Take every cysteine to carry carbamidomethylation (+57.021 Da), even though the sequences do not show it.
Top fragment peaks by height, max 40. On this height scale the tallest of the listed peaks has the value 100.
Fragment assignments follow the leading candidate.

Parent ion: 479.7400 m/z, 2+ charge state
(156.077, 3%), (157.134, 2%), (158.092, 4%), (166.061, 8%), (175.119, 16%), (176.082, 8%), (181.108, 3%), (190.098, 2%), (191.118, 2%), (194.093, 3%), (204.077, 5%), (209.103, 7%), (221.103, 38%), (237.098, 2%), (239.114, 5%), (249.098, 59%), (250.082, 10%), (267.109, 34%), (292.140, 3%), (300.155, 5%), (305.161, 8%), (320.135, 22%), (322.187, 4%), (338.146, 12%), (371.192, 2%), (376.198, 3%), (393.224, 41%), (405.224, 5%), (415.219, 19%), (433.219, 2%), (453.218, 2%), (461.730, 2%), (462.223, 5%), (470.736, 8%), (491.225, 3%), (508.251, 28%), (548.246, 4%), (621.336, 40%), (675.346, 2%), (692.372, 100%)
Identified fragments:
* 175.12 = y1 +R
* 322.19 = y2 +F
* 393.22 = y3 +A
* 508.25 = y4 +D
* 621.34 = y5 +I
* 692.37 = y6 +A
* 415.22 = y7^2 +H
* 267.11 = b2 +EH
* 338.15 = b3 +A
* 158.09 = y1-17
* 305.16 = y2-17
* 376.20 = y3-17
* 491.23 = y4-17
* 675.35 = y6-17
* 249.10 = b2-18
* 320.14 = b3-18
* 433.22 = b4-18
* 548.25 = b5-18
* 239.11 = a2
* 470.74 = precursor-18^2
* 181.11 = int(HA-28)
* 209.10 = int(HA)
* 300.16 = int(AID)
* 371.19 = int(AIDA)
Suggested sequence: EHAIDAFR
P(correct): 0.99
Runners-up: none close
Mods: none; Calculated monoisotopic mass: 957.4668 Da; Precursor error: -1.4 ppm; Protein's organism: Homo sapiens; Neutral mass: 957.465 Da

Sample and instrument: The sample was sourced from Homo sapiens. Peptides were generated by digestion with trypsin. Acquired with HCD fragmentation.